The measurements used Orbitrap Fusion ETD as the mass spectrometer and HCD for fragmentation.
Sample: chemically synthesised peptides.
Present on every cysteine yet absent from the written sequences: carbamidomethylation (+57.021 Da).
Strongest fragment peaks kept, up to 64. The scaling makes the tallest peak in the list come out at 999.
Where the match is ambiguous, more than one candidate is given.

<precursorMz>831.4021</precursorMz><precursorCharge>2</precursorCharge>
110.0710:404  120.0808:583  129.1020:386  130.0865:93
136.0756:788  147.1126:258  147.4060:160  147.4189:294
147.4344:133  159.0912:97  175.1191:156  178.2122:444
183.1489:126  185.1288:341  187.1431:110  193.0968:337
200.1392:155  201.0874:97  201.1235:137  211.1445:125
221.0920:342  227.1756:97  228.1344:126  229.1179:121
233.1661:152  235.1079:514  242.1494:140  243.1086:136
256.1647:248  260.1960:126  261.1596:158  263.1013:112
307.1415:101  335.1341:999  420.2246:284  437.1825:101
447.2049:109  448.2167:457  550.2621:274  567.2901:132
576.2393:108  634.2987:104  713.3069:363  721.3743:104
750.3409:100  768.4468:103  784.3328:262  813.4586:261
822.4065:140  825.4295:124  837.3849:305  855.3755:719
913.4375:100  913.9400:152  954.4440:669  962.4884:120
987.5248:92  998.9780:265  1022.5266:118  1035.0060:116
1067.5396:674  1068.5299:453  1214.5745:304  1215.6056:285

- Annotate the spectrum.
  243.1086 y_2 +HS
447.2049 y_4 +FG
576.2393 y_5 +E
713.3069 y_6 +H
784.3328 y_7 +A
855.3755 y_8 +A
954.4440 y_9 +V
1067.5396 y_10 +L
1214.5745 y_11 +F
721.3743 y_13++ +NL
221.0920 b_2 +GY
335.1341 b_3 +N
448.2167 b_4 +L
1215.6056 b_11
837.3849 y_8-H2O
1068.5299 b_10-H2O
193.0968 a_2
307.1415 a_3
420.2246 a_4
822.4065 precursor-H2O++
200.1392 internal-NL-CO
228.1344 internal-NL
233.1661 internal-LF-CO
242.1494 internal-VAA
261.1596 internal-LF
110.0710 imm H
120.0808 imm F
136.0756 imm Y

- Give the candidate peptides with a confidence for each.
  1. GYNLFLVAAHEFGHS (prob. 0.90)

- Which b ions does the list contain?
  b2, b3, b4 and b11.

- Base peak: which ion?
  m/z 335.1341 is b_3: the first 3 residues (GYN), charge 1+.

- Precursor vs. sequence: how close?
  The calculated m/z is 831.4072, so the error is -6.1 ppm.